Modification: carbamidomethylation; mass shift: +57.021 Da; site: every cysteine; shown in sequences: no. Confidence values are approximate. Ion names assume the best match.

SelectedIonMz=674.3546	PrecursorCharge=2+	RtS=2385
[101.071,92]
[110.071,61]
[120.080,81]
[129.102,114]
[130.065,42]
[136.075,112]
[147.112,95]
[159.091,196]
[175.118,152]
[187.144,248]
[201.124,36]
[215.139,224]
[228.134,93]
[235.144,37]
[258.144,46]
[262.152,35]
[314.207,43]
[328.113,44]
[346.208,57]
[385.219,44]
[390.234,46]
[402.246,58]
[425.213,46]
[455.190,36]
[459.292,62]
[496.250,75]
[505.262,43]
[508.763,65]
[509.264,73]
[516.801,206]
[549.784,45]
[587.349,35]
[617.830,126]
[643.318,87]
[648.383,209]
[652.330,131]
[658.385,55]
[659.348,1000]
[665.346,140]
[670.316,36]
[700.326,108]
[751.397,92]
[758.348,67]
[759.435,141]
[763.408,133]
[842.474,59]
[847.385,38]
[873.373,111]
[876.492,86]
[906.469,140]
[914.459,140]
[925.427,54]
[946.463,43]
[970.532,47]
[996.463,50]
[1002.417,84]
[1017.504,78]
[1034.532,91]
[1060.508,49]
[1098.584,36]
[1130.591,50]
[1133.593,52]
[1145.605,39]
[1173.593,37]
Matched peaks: imm(F) at 120.08 | y1 at 175.12 | int GGL at 228.13 | y4-NH3 at 385.22 | y4 at 402.25 | b4-NH3 at 455.19 | y9²⁺ at 516.80 | y11²⁺ at 617.83 | y6 at 648.38 | parent-H2O²⁺ at 665.35 | b6 at 700.33 | y7 at 763.41 | y8 at 876.49 | b8 at 946.46 | b10 at 1060.51 | y10-NH3 at 1130.59 | b11 at 1173.59
Likeliest peptide: [Delta:H(2)C(2)]-SSDRIDFVGGLR, fair

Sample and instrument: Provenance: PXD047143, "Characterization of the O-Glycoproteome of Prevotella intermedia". In terms of species, the sample is from Prevotella intermedia ATCC 25611 = DSM 20706. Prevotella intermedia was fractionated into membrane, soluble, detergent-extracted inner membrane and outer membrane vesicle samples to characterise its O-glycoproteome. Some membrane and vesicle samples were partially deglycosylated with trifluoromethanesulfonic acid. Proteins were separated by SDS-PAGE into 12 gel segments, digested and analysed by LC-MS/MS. Sample conditions: strain: ATCC 25611. Digest: trypsin. For these measurements the instrument was Orbitrap Fusion Lumos.